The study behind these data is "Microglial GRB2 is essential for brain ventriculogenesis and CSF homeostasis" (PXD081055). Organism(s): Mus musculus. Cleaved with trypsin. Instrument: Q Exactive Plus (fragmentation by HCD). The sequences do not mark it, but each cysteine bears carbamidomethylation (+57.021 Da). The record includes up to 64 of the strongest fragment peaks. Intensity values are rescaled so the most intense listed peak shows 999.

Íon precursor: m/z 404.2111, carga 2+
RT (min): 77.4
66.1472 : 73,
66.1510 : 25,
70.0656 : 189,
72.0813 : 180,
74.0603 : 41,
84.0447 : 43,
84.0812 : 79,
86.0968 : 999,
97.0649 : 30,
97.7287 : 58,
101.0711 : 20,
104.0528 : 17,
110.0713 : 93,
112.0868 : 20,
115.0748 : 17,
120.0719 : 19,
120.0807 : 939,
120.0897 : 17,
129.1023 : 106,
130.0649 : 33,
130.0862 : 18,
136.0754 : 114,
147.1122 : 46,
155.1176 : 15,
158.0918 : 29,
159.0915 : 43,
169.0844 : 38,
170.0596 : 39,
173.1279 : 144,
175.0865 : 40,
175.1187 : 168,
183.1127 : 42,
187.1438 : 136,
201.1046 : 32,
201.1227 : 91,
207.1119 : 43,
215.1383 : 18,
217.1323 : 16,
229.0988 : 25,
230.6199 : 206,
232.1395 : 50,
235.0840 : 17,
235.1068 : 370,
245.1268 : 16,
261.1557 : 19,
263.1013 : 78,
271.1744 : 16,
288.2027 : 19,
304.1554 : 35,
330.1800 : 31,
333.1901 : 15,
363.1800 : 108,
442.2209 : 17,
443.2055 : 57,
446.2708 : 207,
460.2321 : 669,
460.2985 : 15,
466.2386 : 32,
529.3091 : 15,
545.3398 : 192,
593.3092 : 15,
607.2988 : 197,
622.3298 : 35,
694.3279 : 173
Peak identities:
175.12,y1
232.14,y2
363.18,y3
460.23,y4
230.62,y4++
607.30,y5
304.16,y5++
694.33,y6
201.12,b2
158.09,y1-NH3
442.22,y4-H2O
443.21,y4-NH3
183.11,b2-H2O
330.18,b3-H2O
173.13,a2
201.10,int(PM-CO)
207.11,int(SF-CO)
217.13,int(FP-CO)
229.10,int(PM)
235.11,int(SF)
245.13,int(FP)
70.07,imm(P)
86.10,imm(L/I)
104.05,imm(M)
112.09,imm(R-NH3)
120.08,imm(F)
Best match: LSFPMGR - 99%
Monoisotopic mass: 806.4109 Da | Precursor error: -4.0 ppm | Intensity explained: 70% | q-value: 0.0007 | Observed mass: 806.408 Da